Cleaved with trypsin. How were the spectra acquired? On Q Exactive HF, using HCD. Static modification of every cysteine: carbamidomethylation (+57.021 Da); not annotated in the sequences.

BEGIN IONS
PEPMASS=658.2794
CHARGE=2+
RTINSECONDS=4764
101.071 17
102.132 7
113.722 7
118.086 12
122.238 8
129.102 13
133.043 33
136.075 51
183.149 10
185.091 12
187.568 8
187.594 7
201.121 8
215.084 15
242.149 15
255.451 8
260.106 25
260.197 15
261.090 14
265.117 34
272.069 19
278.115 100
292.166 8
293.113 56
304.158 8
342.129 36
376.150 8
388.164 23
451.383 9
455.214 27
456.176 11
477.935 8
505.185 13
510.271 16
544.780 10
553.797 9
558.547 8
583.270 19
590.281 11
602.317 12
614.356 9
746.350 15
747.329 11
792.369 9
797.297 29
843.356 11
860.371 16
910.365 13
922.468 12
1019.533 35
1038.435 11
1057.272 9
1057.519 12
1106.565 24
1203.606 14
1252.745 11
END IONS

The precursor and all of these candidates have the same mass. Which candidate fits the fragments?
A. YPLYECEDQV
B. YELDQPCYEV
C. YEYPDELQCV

(C)
Matched b and y ions per candidate: 1 for A, 4 for B and 8 for C.

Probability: 99%
Fragment annotation:
101.071,immonium Q
118.086,y1+
133.043,immonium C(cam)
136.075,immonium Y
260.106,y2-H2O+
265.117,a2+
278.115,y2+
293.113,b2+
342.129,int(PDE)
376.150,int(YPD)
388.164,y3-H2O+
455.214,int(PDEL)
456.176,b3+
583.270,int(PDELQ)
797.297,b6+
843.356,y7-NH3+
860.371,y7+
910.365,b7+
1038.435,b8+